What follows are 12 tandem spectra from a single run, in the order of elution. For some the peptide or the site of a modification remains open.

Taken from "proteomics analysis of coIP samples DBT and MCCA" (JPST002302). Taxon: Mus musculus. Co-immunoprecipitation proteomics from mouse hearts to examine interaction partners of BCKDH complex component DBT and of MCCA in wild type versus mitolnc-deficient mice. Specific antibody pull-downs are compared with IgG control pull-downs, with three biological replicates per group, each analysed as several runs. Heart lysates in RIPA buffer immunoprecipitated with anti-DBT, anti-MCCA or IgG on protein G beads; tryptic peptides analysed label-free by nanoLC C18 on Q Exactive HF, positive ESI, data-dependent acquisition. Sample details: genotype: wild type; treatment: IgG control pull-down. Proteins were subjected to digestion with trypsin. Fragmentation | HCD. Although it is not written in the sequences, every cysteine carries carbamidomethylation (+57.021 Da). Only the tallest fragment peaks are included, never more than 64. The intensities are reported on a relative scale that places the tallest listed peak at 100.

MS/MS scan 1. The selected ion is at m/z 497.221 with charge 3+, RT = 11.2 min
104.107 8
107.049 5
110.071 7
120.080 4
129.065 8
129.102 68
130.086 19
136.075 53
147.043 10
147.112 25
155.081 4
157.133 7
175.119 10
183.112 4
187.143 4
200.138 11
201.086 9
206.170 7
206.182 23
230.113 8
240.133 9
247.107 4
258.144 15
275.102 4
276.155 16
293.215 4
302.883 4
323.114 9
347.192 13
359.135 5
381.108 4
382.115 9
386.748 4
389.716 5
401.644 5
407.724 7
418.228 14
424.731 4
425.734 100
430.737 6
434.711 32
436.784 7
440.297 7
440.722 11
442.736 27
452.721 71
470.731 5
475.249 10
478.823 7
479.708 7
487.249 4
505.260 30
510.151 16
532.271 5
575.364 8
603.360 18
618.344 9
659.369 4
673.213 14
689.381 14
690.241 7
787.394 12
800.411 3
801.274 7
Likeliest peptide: AKQEYQALSAAEK with an iron(III) ion in place of three protons (+52.911 Da); the site is not settled
Est. probability: 90%
Matched peaks: 129.102 y1-18; 130.086 y1-17; 136.075 immonium Y; 147.112 y1; 183.112 b2-17; 200.138 b2; 230.113 internal SAA; 258.144 y2-18; 276.155 y2; 347.192 y3; 418.228 y4; 487.249 y5-18; 505.260 y5; 510.151 b4; 618.344 y6; 673.213 b5; 689.381 y7; 800.411 y8-17; 801.274 b6

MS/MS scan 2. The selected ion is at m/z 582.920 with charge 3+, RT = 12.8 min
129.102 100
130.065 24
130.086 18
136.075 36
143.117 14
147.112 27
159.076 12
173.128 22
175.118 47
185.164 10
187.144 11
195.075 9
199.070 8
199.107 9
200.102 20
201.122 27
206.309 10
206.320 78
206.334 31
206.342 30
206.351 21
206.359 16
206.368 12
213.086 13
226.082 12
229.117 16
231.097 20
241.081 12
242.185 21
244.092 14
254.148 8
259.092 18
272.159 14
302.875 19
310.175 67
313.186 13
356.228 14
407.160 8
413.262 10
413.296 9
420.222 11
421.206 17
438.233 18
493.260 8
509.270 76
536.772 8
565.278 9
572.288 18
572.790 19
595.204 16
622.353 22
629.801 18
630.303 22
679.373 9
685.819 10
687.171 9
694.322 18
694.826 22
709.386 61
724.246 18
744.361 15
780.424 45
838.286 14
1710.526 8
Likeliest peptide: LKNEGENEASLAQYK, carrying an iron(III) ion in place of three protons (+52.911 Da) at an undetermined site
Est. probability: 90%
Matched peaks: 129.102 y1-18; 130.086 y1-17; 136.075 immonium Y; 147.112 y1; 242.185 b2; 254.148 internal ASL-18; 272.159 internal ASL; 310.175 y2; 313.186 internal LAQ; 356.228 b3; 420.222 y3-18; 421.206 y3-17; 438.233 y3; 509.270 y4; 595.204 b5; 622.353 y5; 709.386 y6; 724.246 b6; 780.424 y7; 838.286 b7

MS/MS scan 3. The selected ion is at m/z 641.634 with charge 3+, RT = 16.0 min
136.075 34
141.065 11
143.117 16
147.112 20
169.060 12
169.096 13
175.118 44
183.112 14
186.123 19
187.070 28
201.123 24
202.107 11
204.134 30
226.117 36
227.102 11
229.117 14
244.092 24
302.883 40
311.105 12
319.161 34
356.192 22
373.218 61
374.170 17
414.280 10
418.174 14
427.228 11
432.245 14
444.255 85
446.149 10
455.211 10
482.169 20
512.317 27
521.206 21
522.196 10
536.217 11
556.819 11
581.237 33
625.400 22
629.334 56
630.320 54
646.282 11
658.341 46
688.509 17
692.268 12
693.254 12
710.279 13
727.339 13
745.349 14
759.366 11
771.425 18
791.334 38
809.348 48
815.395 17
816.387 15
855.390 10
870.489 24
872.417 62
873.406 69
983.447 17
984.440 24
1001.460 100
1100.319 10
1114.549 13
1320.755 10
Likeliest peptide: EVYM[+15.9949]GNVIQGGEGQ[+0.9840]APTR
Est. probability: 90%
Matched peaks: 136.075 immonium Y; 169.060 internal GE-18; 169.096 internal AP; 175.118 y1; 187.070 internal GE; 201.123 a2; 229.117 b2; 244.092 internal GGE; 311.105 internal YM[+15.9949]; 356.192 y3-17; 373.218 y3; 374.170 b3-18; 418.174 internal M[+15.9949]GNV; 427.228 y4-17; 444.255 y4; 482.169 internal YM[+15.9949]GN; 521.206 b4-18; 630.320 y6; 646.282 b6-64; 692.268 b6-18; 693.254 b6-17; 710.279 b6; 745.349 b7-64; 759.366 y7; 791.334 b7-18; 809.348 b7; 816.387 y8; 855.390 y9-18; 873.406 y9; 983.447 y10-18; 984.440 y10-17; 1001.460 y10; 1114.549 y11

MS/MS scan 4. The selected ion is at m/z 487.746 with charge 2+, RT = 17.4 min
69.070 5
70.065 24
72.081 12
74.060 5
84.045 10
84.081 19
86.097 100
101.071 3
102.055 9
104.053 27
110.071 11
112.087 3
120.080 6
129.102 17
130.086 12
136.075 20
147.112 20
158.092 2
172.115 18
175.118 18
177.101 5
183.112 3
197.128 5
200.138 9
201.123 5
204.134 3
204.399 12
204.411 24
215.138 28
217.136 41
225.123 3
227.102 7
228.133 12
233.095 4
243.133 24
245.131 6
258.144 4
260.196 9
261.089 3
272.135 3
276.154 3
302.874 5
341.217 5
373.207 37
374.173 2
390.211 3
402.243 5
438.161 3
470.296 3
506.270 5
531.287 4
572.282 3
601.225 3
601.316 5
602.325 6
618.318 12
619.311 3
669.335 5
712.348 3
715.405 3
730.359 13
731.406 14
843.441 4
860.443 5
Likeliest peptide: MLEIDPQ[+0.9840]K
Est. probability: 99%
Matched peaks: 70.065 immonium P; 84.045 immonium E-18; 84.081 immonium K-17; 86.097 immonium L/I; 102.055 immonium E; 104.053 immonium M; 129.102 y1-18; 130.086 y1-17; 147.112 y1; 215.138 internal LE-28; 217.136 a2; 225.123 internal LE-18; 227.102 internal PQ[+0.9840]; 243.133 internal LE; 245.131 b2; 258.144 y2-18; 276.154 y2; 373.207 y3; 374.173 b3; 601.316 y5; 712.348 y6-18; 730.359 y6; 843.441 y7

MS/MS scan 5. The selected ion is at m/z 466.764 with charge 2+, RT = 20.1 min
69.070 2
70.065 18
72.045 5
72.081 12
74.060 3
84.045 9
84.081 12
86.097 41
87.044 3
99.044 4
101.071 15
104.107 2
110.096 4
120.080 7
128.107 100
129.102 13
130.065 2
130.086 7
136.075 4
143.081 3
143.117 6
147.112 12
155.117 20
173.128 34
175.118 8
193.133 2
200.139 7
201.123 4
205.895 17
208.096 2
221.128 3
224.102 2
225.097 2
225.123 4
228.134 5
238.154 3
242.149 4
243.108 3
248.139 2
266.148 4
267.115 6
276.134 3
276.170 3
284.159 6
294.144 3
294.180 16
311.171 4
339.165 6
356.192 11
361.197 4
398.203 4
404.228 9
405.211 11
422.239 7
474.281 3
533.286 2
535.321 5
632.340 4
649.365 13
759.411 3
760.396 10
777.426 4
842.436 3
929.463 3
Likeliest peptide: [+42.0106]-LQNIQFK
Est. probability: 90%
Matched peaks: 84.045 immonium Q-17; 84.081 immonium K-17; 86.097 immonium L/I; 101.071 immonium Q; 120.080 immonium F; 128.107 a1; 129.102 y1-18; 130.086 y1-17; 147.112 y1; 200.139 internal NI-28; 228.134 internal NI; 242.149 internal IQ; 243.108 internal QN; 248.139 internal QF-28; 266.148 b2-18; 276.134 internal QF; 276.170 y2-18; 284.159 b2; 294.180 y2; 356.192 internal QNI; 398.203 b3; 404.228 y3-18; 405.211 y3-17; 422.239 y3; 535.321 y4; 632.340 y5-17; 649.365 y5; 760.396 y6-17; 777.426 y6

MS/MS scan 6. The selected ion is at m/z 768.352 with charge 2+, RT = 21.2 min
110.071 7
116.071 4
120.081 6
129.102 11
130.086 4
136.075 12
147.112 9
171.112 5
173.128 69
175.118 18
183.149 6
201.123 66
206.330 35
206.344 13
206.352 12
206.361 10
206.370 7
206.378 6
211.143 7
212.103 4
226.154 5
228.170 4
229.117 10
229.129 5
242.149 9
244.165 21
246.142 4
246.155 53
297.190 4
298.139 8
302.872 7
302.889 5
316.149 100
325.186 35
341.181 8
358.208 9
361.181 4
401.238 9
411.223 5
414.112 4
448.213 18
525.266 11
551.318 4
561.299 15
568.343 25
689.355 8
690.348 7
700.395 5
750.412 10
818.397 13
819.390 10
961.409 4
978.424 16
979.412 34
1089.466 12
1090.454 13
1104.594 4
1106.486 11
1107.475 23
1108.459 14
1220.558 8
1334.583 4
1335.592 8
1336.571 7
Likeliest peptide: SLDIQ[+0.9840]CEQLSDAR
Est. probability: 90%
Alternative assignments: SLDIQCEQ[+0.9840]LSDAR, 10%
The site of the modification is ambiguous.
Matched peaks, assuming the first: 173.128 a2; 175.118 y1; 201.123 b2; 229.117 internal LD; 229.129 y2-17; 242.149 internal QL; 246.155 y2; 298.139 b3-18; 316.149 b3; 361.181 y3; 411.223 b4-18; 448.213 y4; 561.299 y5; 689.355 y6; 818.397 y7; 961.409 y8-17; 978.424 y8; 1089.466 y9-18; 1107.475 y9; 1220.558 y10; 1335.592 y11

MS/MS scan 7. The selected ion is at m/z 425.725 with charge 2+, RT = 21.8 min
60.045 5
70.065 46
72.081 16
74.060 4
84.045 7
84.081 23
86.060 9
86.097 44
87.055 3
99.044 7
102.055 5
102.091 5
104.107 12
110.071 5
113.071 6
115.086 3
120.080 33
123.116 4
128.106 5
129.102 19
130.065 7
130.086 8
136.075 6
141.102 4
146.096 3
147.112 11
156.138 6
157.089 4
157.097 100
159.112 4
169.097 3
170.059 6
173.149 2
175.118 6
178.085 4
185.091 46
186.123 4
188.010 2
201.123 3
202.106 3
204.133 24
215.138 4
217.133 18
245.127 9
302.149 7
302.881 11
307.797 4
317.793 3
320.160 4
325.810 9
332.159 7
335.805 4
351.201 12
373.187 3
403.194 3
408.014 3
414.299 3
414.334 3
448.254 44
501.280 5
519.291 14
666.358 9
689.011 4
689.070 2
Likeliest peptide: [+26.0157]-SAFAPFGK
Est. probability: 85%
Matched peaks: 60.045 immonium S; 70.065 immonium P; 84.081 immonium K-17; 86.060 a1; 120.080 immonium F; 129.102 y1-18; 130.086 y1-17; 141.102 internal AP-28; 147.112 y1; 157.097 a2; 169.097 internal AP; 185.091 b2; 186.123 y2-18; 204.133 y2; 217.133 internal PF-28; 245.127 internal PF; 302.149 internal PFG; 332.159 b3; 351.201 y3; 373.187 internal APFG; 403.194 b4; 448.254 y4; 519.291 y5; 666.358 y6

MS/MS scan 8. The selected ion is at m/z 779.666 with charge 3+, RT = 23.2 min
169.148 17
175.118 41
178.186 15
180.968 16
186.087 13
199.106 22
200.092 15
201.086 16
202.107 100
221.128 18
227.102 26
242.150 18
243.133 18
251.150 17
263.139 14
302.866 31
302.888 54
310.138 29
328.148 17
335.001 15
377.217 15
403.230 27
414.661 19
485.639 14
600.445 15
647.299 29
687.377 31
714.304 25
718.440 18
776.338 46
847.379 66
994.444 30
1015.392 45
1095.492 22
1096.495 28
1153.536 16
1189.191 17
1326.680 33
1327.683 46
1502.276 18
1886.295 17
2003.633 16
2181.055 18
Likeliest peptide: HLANM[+15.9949]MGEDPETFAEEDIDR isolated at M+1
Est. probability: 50%
Alternative assignments: HLANMM[+15.9949]GEDPETFAEEDIDR isolated at M+1, 45%
The site of the modification is ambiguous.
Matched peaks, assuming the first: 175.118 y1; 251.150 b2; 310.138 internal PET-18; 328.148 internal PET; 403.230 y3; 647.299 y5; 714.304 b6; 776.338 y6; 847.379 y7; 994.444 y8; 1015.392 b9; 1095.492 y9; 1096.495 y9 isotope

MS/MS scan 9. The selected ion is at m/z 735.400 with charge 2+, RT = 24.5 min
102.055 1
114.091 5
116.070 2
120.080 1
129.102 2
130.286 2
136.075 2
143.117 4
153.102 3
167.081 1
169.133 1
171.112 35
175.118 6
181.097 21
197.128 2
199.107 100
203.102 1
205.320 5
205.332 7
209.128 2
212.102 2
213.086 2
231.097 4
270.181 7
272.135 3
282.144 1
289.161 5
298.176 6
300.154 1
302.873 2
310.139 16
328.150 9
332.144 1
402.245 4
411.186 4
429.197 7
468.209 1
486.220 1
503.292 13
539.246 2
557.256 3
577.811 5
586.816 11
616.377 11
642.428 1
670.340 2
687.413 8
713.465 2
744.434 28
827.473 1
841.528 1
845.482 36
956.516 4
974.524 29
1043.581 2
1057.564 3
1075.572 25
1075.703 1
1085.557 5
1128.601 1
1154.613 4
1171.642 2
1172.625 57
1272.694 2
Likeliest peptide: [+42.0106]-VGVPTETGALTLNR
Est. probability: 85%
Matched peaks: 102.055 immonium E; 114.091 a1; 169.133 internal VP-28; 171.112 a2; 175.118 y1; 181.097 b2-18; 197.128 internal VP; 199.107 b2; 203.102 internal TE-28; 213.086 internal TE-18; 231.097 internal TE; 270.181 a3; 272.135 y2-17; 289.161 y2; 298.176 b3; 310.139 internal PTE-18; 328.150 internal PTE; 332.144 internal TET; 402.245 y3; 429.197 internal PTET; 486.220 internal PTETG; 503.292 y4; 557.256 internal PTETGA; 577.811 y11-18(2+); 586.816 y11(2+); 616.377 y5; 687.413 y6; 744.434 y7; 827.473 y8-18; 845.482 y8; 956.516 y9-18; 974.524 y9; 1057.564 y10-18; 1075.572 y10; 1154.613 y11-18; 1172.625 y11

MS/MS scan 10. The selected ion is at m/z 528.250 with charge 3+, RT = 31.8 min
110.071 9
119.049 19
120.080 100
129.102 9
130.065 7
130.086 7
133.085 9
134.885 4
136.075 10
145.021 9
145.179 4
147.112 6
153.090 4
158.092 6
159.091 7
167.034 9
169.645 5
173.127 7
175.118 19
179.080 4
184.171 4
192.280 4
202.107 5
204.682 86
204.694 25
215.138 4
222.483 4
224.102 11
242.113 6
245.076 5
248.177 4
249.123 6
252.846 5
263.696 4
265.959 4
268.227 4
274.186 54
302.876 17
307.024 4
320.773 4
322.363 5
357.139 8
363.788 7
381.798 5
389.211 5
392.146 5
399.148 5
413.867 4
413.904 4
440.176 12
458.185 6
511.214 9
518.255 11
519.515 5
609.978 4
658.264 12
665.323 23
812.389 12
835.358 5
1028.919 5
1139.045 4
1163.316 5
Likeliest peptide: [+42.0106]-AQDTAELFFEDVR
Est. probability: 90%
Matched peaks: 120.080 immonium F; 158.092 y1-17; 175.118 y1; 224.102 b2-18; 242.113 b2; 245.076 internal ED; 274.186 y2; 357.139 b3; 389.211 y3; 392.146 internal FED; 440.176 b4-18; 458.185 b4; 511.214 b5-18; 518.255 y4; 658.264 b6; 665.323 y5; 812.389 y6

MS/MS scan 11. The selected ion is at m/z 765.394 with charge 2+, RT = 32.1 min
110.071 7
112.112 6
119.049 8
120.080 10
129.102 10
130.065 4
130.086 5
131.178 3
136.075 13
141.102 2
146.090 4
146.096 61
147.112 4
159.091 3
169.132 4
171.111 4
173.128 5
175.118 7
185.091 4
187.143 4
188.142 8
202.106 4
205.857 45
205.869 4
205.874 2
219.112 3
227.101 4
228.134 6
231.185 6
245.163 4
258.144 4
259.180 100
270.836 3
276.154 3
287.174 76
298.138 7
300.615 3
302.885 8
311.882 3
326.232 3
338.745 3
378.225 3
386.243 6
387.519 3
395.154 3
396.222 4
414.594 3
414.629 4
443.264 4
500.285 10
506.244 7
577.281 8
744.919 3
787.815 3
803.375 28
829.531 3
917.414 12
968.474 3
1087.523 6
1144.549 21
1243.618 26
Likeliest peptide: [+26.0157]-IFVGGLNPEATEEK
Est. probability: 85%
Matched peaks: 112.112 a1; 120.080 immonium F; 129.102 y1-18; 130.086 y1-17; 147.112 y1; 171.111 internal GL; 227.101 internal PE; 228.134 internal LN; 258.144 y2-18; 259.180 a2; 276.154 y2; 287.174 b2; 298.138 internal PEA; 386.243 b3; 443.264 b4; 500.285 b5; 506.244 y4; 577.281 y5; 803.375 y7; 917.414 y8; 1087.523 y10; 1144.549 y11; 1243.618 y12

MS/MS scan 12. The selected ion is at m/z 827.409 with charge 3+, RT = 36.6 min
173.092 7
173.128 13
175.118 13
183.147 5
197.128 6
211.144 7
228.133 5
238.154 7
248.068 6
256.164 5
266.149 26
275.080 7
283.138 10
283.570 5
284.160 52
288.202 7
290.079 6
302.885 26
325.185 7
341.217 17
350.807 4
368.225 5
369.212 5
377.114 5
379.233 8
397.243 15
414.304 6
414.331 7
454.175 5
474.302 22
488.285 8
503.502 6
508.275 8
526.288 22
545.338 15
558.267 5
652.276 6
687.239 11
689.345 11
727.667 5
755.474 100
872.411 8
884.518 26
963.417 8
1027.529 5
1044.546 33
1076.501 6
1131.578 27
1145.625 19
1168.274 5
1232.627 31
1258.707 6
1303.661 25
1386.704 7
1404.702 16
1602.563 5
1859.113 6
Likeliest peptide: [+42.0106]-LQLEYCNLTATSCEPLASVLR
Est. probability: 80%
Matched peaks: 173.092 internal TA; 175.118 y1; 183.147 internal PL-28; 211.144 internal PL; 228.133 internal NL; 248.068 internal SC; 256.164 a2; 266.149 b2-18; 275.080 internal CN; 284.160 b2; 288.202 y2; 290.079 internal CE; 369.212 internal PLAS; 377.114 internal SCE; 379.233 b3-18; 397.243 b3; 474.302 y4; 508.275 b4-18; 526.288 b4; 545.338 y5; 689.345 b5; 755.474 y7; 884.518 y8; 963.417 b7; 1027.529 y9-17; 1044.546 y9; 1076.501 b8; 1131.578 y10; 1232.627 y11; 1303.661 y12; 1386.704 y13-18; 1404.702 y13